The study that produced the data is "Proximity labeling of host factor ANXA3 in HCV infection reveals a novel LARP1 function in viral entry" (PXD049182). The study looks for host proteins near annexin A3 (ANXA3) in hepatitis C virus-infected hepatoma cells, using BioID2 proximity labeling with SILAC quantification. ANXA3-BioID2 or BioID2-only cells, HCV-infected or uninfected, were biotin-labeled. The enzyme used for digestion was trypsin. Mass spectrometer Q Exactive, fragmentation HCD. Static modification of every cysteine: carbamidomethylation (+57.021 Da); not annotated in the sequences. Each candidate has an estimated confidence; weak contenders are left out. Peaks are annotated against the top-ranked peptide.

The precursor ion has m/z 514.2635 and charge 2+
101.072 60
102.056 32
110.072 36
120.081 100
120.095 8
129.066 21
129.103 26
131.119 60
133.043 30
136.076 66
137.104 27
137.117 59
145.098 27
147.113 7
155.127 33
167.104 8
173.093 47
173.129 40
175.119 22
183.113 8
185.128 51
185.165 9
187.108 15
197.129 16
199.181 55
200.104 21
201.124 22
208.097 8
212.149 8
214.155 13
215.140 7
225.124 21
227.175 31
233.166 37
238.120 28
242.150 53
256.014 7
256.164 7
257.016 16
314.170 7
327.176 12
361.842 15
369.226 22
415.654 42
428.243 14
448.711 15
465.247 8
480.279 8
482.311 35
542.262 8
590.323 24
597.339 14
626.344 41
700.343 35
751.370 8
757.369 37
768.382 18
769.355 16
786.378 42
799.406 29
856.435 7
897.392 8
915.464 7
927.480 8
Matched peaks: {"y1": 155.13, "y3": 428.24, "y5": 626.34, "y6": 786.38, "b2": 242.15, "y1-H2O": 137.12, "y6-NH3": 769.36, "y7-H2O++": 448.71, "b2-NH3": 225.12, "a2": 214.16, "immonium Q": 101.07, "immonium C(cam)": 133.04}
Interpretation: LQCPTCIK[Label:13C(6)15N(2)]
Chance of being right: 0.99
Molecular formula: C36[13C]6H74N10[15N]2O13S2 | Precursor error: +4.2 ppm | Intensity explained: 24% | Protein: Methionine aminopeptidase 1 (METAP1, P53582) | Protein positions: 20-27 | Neutral mass: 1026.512 Da